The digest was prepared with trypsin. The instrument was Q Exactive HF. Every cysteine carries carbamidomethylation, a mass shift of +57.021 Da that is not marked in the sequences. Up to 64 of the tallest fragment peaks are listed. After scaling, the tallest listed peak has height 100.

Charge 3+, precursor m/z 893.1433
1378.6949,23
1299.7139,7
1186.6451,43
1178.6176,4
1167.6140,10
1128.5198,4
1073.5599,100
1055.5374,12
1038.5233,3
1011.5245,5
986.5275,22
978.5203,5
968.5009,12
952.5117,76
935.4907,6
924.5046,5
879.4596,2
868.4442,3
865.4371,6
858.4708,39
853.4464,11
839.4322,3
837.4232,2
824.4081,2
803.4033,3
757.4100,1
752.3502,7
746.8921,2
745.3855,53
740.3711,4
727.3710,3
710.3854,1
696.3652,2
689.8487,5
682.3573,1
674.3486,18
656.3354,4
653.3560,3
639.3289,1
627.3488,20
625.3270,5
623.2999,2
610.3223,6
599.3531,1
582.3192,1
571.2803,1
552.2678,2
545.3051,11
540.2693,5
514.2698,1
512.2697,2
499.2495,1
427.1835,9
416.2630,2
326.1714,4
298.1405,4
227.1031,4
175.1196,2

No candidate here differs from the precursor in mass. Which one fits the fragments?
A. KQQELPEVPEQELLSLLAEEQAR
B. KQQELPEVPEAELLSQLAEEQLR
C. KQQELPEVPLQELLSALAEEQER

Option B: KQQELPEVPEAELLSQLAEEQLR. For the b and y ions, the match counts are 6 for A, 16 for B and 6 for C.

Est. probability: 99%
Fragment ions:
175.1196 y1
416.2630 y3
545.3051 y4
674.3486 y5
745.3855 y6
858.4708 y7
986.5275 y8
1073.5599 y9
1186.6451 y10
627.3488 b5
853.4464 b7
952.5117 b8
1178.6176 b10
625.3270 b11++
1378.6949 b12
689.8487 b12++
656.3354 y5-H2O
727.3710 y6-H2O
610.3223 b5-NH3
935.4907 b8-NH3
599.3531 a5
227.1031 int. PE
298.1405 int. PEA
326.1714 int. PEV
427.1835 int. PEAE
499.2495 int. QQEL
540.2693 int. PEAEL
552.2678 int. PEVPE
653.3560 int. PEAELL